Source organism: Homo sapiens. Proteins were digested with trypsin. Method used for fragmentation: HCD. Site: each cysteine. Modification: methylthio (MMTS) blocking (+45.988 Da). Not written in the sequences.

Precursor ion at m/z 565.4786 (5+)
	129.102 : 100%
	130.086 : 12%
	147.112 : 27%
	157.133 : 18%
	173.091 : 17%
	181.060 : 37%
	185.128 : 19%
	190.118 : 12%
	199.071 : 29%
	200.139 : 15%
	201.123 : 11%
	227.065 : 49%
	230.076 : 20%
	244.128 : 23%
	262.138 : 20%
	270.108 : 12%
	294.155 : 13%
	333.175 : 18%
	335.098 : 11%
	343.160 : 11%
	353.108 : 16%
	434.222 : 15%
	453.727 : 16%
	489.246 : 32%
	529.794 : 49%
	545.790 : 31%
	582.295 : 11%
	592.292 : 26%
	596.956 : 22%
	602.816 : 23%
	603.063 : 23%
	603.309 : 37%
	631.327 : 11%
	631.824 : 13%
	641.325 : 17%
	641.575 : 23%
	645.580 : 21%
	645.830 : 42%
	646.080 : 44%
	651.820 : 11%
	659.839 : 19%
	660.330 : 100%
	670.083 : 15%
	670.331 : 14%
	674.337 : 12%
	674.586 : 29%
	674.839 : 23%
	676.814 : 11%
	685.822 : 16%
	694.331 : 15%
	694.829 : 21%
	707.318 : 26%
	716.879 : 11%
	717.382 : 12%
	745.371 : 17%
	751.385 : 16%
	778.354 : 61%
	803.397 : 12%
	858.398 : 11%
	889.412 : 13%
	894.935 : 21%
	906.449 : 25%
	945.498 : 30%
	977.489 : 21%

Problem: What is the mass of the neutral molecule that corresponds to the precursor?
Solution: The calculation (m/z − 1.00728) × 5 returns 2822.357 Da.

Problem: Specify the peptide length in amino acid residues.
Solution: Residues: 28.

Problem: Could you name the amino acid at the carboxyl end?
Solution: Lysine, i.e. K.

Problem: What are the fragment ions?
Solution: 129.10 = y1-H2O; 130.09 = y1-NH3; 147.11 = y1; 157.13 = int. IA-CO; 173.09 = int. TA; 185.13 = int. IA; 200.14 = int. AK; 201.12 = int. TV; 227.07 = b2-H2O; 230.08 = int. ND; 244.13 = y2-H2O; 262.14 = y2; 270.11 = int. PGD; 294.16 = int. GVH; 333.18 = y3; 343.16 = int. NDI; 434.22 = y4; 453.73 = y9++; 489.25 = y10++; 545.79 = y11++; 592.29 = y6; 596.96 = y18+++; 694.33 = b14-H2O++; 694.83 = b14-NH3++; 707.32 = y7; 751.39 = y22+++; 778.35 = y8; 858.40 = b17-H2O++; 889.41 = b9-H2O; 894.94 = y18++; 906.45 = y9; 977.49 = y10

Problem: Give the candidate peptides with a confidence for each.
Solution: EDGNGVHVVKPGDTVNDIAKAN[Deamidated]GTTADK 98%

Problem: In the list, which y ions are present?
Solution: y1, y2, y3, y4, y6, y7, y8, y9, y10, y11, y18 and y22.

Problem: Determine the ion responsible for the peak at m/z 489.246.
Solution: m/z 489.246 is identified as y10++, representing the last 10 residues (AKANGTTADK), charge 2+.